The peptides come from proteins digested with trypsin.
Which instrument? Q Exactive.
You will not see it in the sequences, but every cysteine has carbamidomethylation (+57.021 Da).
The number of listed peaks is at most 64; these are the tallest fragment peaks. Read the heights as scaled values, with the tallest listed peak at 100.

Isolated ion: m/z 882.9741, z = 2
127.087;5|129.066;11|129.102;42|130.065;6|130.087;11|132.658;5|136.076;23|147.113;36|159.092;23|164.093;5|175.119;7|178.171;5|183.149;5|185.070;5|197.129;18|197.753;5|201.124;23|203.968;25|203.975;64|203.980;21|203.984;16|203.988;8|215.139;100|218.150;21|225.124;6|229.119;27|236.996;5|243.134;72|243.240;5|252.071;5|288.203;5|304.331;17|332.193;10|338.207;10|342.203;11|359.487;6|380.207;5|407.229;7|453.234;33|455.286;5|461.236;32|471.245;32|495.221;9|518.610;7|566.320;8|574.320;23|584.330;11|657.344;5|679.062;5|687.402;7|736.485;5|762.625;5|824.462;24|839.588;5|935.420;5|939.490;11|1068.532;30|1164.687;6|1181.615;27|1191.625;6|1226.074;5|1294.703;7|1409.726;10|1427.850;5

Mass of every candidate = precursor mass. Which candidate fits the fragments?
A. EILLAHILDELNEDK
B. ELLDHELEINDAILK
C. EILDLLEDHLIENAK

C: EILDLLEDHLIENAK. b and y ion matches: 4 for A, 5 for B and 16 for C.

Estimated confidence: confident
Identified fragments:
y1 +K: 147.113
y2 +A: 218.150
y3 +N: 332.193
y4 +E: 461.236
y5 +I: 574.320
y6 +L: 687.402
y7 +H: 824.462
y8 +D: 939.490
y9 +E: 1068.532
y10 +L: 1181.615
y11 +L: 1294.703
y12 +D: 1409.726
b2 +EI: 243.134
b4 +LD: 471.245
b5 +L: 584.330
b10: 1191.625
y1-H2O: 129.102
y1-NH3: 130.087
y2-NH3: 201.124
b2-H2O: 225.124
b3-H2O: 338.207
b4-H2O: 453.234
b5-H2O: 566.320
a2: 215.139
internal LD: 229.119
internal ILD: 342.203
internal ILDL: 455.286
internal LEDH: 495.221